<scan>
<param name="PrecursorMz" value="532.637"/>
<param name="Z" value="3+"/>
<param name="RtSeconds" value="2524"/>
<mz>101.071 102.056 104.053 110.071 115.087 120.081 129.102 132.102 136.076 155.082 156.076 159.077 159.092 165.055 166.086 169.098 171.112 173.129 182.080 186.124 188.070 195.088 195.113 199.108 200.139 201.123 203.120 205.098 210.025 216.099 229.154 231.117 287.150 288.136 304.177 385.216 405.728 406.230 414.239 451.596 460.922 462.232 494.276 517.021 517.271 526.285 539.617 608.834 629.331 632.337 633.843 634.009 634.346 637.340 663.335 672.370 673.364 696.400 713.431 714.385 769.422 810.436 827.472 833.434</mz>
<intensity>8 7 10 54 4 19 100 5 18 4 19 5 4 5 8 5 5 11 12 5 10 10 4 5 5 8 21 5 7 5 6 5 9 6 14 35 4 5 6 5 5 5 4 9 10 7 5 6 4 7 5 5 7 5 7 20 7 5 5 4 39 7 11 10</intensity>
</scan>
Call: KKLASQGNPPLKEW, 90%
PTMs: none; Molecular formula: C73H118N20O20; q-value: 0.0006; Protein: Peroxisomal bifunctional enzyme (EHHADH, Q08426); Residues: 699-712; Protein's organism: Homo sapiens; Precursor neutral mass: 1594.889 Da; Order not shown by the fragments: L3-G7, P10-L11, K12-E13
Assignments:
205.098 y1
462.232 y3
672.370 y5
769.422 y6
385.216 y6^2
129.102 b2^2
713.431 b7
827.472 b8
414.239 b8^2
696.400 b13^2
810.436 b8-NH3
405.728 b8-NH3^2
101.071 Imm-Q
102.056 Imm-E
159.092 Imm-W

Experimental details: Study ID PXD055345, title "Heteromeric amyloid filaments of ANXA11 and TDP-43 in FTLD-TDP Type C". The sample was obtained from Homo sapiens. Experimental condition: material: prefrontal cortex, sarkosyl-insoluble filament extract; clinical group: FTLD-TDP type C; extract: sarkosyl-insoluble, chymotrypsin digest; fraction: 4. The digestion used chymotrypsin. Setup: Q Exactive Plus, HCD.